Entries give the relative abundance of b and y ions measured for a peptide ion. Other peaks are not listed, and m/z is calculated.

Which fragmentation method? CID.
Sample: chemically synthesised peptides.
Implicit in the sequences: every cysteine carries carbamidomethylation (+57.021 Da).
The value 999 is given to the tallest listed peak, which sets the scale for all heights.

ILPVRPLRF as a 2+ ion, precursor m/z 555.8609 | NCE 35
```
166.086[32] y1
227.175[125] b2
266.666[4] y4(2+)
290.202[1] b5(2+)
322.187[29] y2
324.228[24] b3
344.716[27] y5(2+)
394.250[25] y6(2+)
395.271[21] b7(2+)
423.297[17] b4
442.777[999] y7(2+)
473.321[419] b8(2+)
499.319[242] y8(2+)
532.324[476] y4
579.398[129] b5
676.450[10] b6
688.425[20] y5
787.494[16] y6
789.535[93] b7
884.547[188] y7
945.636[61] b8
997.631[7] y8
```

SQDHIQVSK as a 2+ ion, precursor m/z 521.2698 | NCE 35
```
147.113[7] y1
216.098[260] b2
231.140[18] y4(2+)
234.145[262] y2
291.138[13] b5(2+)
331.125[159] b3
333.213[196] y3
355.167[25] b6(2+)
356.211[108] y6(2+)
404.701[51] b7(2+)
413.725[370] y7(2+)
448.217[97] b8(2+)
461.272[355] y4
468.184[232] b4
477.754[97] y8(2+)
574.356[304] y5
581.268[412] b5
709.326[347] b6
711.415[458] y6
808.395[613] b7
826.442[999] y7
895.427[342] b8
954.500[30] y8
```

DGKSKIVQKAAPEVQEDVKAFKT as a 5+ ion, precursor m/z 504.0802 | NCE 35
```
151.079[1] b3(2+)
172.764[2] b5(3+)
173.056[2] b2
198.118[1] y3(2+)
210.459[1] b6(3+)
233.637[1] y4(2+)
243.482[3] b7(3+)
248.160[17] y2
258.642[4] b5(2+)
270.157[1] y7(3+)
286.168[1] b8(3+)
297.684[24] y5(2+)
301.151[15] b3
313.171[1] y8(3+)
315.184[11] b6(2+)
328.866[9] b9(3+)
347.218[514] y6(2+)
355.857[29] y9(3+)
364.719[8] b7(2+)
376.224[20] b11(3+)
388.880[17] y10(3+)
395.229[11] y3
404.732[24] y7(2+)
408.575[20] b12(3+)
431.894[3] y11(3+)
464.245[88] y12(3+)
466.266[115] y4
469.253[39] y8(2+)
484.612[107] b14(3+)
511.603[4] y14(3+)
516.278[39] b5
527.298[55] b15(3+)
533.282[65] y9(2+)
563.833[209] b11(2+)
570.312[52] b16(3+)
582.817[102] y10(2+)
594.361[28] y5
596.988[55] y16(3+)
608.655[999] b17(3+)
612.359[15] b12(2+)
629.362[17] b6
630.011[80] y17(3+)
647.338[27] y11(2+)
667.705[40] y18(3+)
676.880[151] b13(2+)
684.376[8] b19(3+)
693.429[7] y6
695.864[37] y12(2+)
708.055[24] b20(3+)
710.404[5] y19(3+)
726.414[157] b14(2+)
728.430[13] b7
731.383[8] y13(2+)
739.414[4] y20(3+)
757.078[43] b21(3+)
766.901[9] y14(2+)
790.444[54] b15(2+)
799.776[3] b22(3+)
801.120[9] y22(3+)
808.456[7] y7
830.949[7] y15(2+)
854.965[7] b16(2+)
856.489[8] b8
894.978[2] y16(2+)
912.479[21] b17(2+)
937.499[9] y8
944.512[1] y17(2+)
962.013[5] b18(2+)
984.584[1] b9
1026.060[1] b19(2+)
1055.621[1] b10
1061.579[1] b20(2+)
1065.557[2] y9
1108.618[1] y20(2+)
1126.658[3] b11
1164.626[1] y10
1390.721[1] y12
```

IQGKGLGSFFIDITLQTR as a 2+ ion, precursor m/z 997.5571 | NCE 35
```
276.167[1] y2
299.171[12] b3
404.225[57] y3
427.266[51] b4
444.751[7] b9(2+)
484.288[53] b5
517.309[91] y4
518.285[13] b10(2+)
597.372[140] b6
618.357[313] y5
627.348[10] y10(2+)
632.340[4] b12(2+)
654.393[68] b7
699.375[11] y12(2+)
731.441[596] y6
739.406[8] b14(2+)
741.425[66] b8
784.428[19] y14(2+)
846.468[510] y7
848.475[199] y15(2+)
876.986[999] y16(2+)
888.494[131] b9
910.501[28] b17(2+)
941.015[77] y17(2+)
959.552[304] y8
1035.562[101] b10
1106.620[506] y9
1148.646[188] b11
1253.689[361] y10
1263.673[375] b12
1340.721[329] y11
1376.757[148] b13
1397.742[983] y12
1477.805[77] b14
1510.826[237] y13
1567.848[871] y14
1590.889[85] b15
1695.943[17] y15
1718.948[52] b16
1752.964[134] y16
1819.995[45] b17
1881.023[1] y17
```

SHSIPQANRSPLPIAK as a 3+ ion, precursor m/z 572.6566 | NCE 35
```
166.121[1] y3(2+)
213.111[2] b4(2+)
218.150[10] y2
225.098[159] b2
271.189[1] y5(2+)
312.130[37] b3
319.715[1] y6(2+)
325.666[7] b6(2+)
331.234[4] y3
361.185[4] b7(2+)
363.231[2] y7(2+)
418.206[3] b8(2+)
425.214[29] b4
428.287[26] y4
441.282[7] y8(2+)
496.257[14] b9(2+)
498.303[12] y9(2+)
522.267[5] b5
533.822[9] y10(2+)
541.371[22] y5
588.299[4] b11(2+)
638.424[12] y6
644.841[39] b12(2+)
646.378[492] y12(2+)
650.326[6] b6
693.368[10] b13(2+)
702.920[398] y13(2+)
721.363[11] b7
725.456[22] y7
746.436[999] y14(2+)
749.910[38] b14(2+)
785.428[54] b15(2+)
835.406[2] b8
881.557[2] y8
995.600[1] y9
1066.637[5] y10
1288.676[3] b12
1291.748[1] y12
```

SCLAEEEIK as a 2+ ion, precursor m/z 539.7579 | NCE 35
```
248.070[391] b2
260.197[94] y2
359.685[13] y6(2+)
361.154[328] b3
389.239[125] y3
432.191[210] b4
496.242[151] y8(2+)
561.234[73] b5
647.325[331] y5
690.276[58] b6
718.362[999] y6
819.319[125] b7
831.446[986] y7
932.403[203] b8
991.477[7] y8
```

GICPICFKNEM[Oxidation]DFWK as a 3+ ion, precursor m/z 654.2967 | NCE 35
```
298.147[1] y4(2+)
331.143[115] b3
333.192[7] y2
371.665[3] y5(2+)
428.196[1] b4
436.186[2] y6(2+)
480.261[11] y3
488.741[1] b8(2+)
541.280[10] b5
545.762[2] b9(2+)
557.255[13] y8(2+)
595.287[8] y4
610.284[5] b10(2+)
630.790[8] y9(2+)
683.801[1] b11(2+)
701.311[5] b6
710.805[27] y10(2+)
741.315[7] b12(2+)
742.323[10] y5
767.347[16] y11(2+)
815.873[999] y12(2+)
848.379[5] b7
871.365[3] y6
895.889[815] y13(2+)
907.889[2] b14(2+)
952.431[1] y14(2+)
976.474[2] b8
985.408[7] y7
1090.517[1] b9
1113.503[1] y8
1219.560[1] b10
1260.572[1] y9
1420.602[1] y10
```

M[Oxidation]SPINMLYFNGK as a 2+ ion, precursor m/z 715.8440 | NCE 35
```
204.134[10] y2
235.075[113] b2
318.177[83] y3
332.127[15] b3
371.200[6] y6(2+)
445.212[78] b4
465.246[287] y4
550.284[27] y9(2+)
559.254[68] b5
598.810[999] y10(2+)
628.309[496] y5
642.326[19] y11(2+)
690.295[164] b6
741.393[313] y6
803.379[142] b7
872.433[205] y7
966.442[132] b8
986.476[396] y8
1099.560[38] y9
1113.511[62] b9
1196.613[816] y10
1227.554[46] b10
1283.645[43] y11
1284.575[34] b11
```

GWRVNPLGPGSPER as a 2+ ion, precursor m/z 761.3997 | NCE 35
```
244.108[156] b2
304.162[18] y2
350.175[5] y7(2+)
400.209[104] b3
401.214[149] y3
406.717[52] y8(2+)
412.232[25] b7(2+)
455.243[50] y9(2+)
488.246[40] y4
489.269[53] b9(2+)
499.278[83] b4
512.265[43] y10(2+)
545.268[116] y5
561.296[112] b11(2+)
609.823[73] b12(2+)
613.320[483] b5
639.849[241] y12(2+)
642.321[157] y6
674.344[227] b13(2+)
699.342[328] y7
710.373[244] b6
732.889[999] y13(2+)
812.426[53] y8
823.457[194] b7
880.479[196] b8
909.479[476] y9
977.532[33] b9
1023.522[167] y10
1034.553[87] b10
1121.585[176] b11
1122.590[333] y11
1218.638[36] b12
1278.691[32] y12
1347.680[345] b13
```